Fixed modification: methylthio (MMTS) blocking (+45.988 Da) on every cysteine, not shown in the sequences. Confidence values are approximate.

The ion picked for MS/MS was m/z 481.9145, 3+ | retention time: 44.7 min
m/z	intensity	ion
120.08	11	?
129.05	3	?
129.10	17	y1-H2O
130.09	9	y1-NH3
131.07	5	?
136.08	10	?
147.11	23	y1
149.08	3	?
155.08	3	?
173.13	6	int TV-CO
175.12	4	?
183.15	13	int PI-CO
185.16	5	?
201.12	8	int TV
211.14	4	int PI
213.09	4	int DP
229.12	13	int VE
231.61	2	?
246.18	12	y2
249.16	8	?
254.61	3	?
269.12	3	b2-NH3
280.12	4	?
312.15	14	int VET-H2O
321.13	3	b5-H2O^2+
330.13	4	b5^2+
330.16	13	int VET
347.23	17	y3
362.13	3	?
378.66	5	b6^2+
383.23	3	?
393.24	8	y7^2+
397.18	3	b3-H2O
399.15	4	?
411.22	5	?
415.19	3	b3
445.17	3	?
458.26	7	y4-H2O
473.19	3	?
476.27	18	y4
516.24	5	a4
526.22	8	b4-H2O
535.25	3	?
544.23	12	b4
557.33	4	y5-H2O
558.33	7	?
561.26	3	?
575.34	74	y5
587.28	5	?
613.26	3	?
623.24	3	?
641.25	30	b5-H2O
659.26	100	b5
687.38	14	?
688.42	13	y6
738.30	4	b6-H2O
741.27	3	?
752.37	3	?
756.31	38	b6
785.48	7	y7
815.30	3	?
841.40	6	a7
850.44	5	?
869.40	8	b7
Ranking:
- EREEDPIVETVK (0.99)
Modified residues: none | Formula: C61H102N16O24 | Calculated monoisotopic mass: 1442.7253 Da | Share of listed intensity explained: 79% | Backbone bonds with an ion: 9 of 11 | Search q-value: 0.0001 | Protein match: Uncharacterized protein (AXG93_163s1270, A0A176VCA7) | Position in protein: 545-556 | Protein's organism: Marchantia polymorpha | Order not shown by the fragments: E1-E3

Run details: Biological source: Marchantia polymorpha. Digested with trypsin. Fragmentation was carried out by HCD, with Orbitrap Exploris 480 as the instrument.